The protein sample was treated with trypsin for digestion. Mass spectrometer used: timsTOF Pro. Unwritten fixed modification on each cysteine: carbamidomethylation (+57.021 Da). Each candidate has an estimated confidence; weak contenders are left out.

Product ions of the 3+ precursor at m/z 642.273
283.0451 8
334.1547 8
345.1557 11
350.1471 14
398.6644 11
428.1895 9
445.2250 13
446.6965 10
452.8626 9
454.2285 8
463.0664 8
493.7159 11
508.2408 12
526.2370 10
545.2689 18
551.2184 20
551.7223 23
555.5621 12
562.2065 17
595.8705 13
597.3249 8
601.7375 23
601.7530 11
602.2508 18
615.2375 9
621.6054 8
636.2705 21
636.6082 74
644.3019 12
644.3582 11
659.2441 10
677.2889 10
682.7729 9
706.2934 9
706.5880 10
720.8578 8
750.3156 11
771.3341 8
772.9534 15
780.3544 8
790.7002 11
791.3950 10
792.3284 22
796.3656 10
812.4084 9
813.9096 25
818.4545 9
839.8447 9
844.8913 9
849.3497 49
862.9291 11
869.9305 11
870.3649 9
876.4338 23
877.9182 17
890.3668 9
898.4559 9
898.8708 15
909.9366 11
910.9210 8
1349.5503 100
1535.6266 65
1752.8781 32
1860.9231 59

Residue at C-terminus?
R = arginine.

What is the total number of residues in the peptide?
Length: 17 residues.

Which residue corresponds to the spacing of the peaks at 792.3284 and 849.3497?
A gap of 57.0213 fits glycine (G), residue mass 57.0215.

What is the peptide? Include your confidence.
QGGFWFTDHGCSTPDGR
ID confidence: 99%

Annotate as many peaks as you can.
mz,ion
1349.5503,y12+
1535.6266,y13+
849.3497,y8+
551.7223,y10++ iso1
792.3284,y7+
636.2705,precursor-H2O+++
551.2184,y10++
545.2689,y5+
898.8708,y16++
493.7159,y9++
601.7530,y11++
870.3649,y15++
706.2934,b6-NH3+
890.3668,y16-NH3++
334.1547,internal FW

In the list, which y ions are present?
y5, y7, y8, y9, y10, y11, y12, y13, y15 and y16.

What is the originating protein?
Gluconolactonase (CCNA_02212, A0A0H3CBG7), residues 129 to 145.

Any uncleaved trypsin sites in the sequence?
None were missed.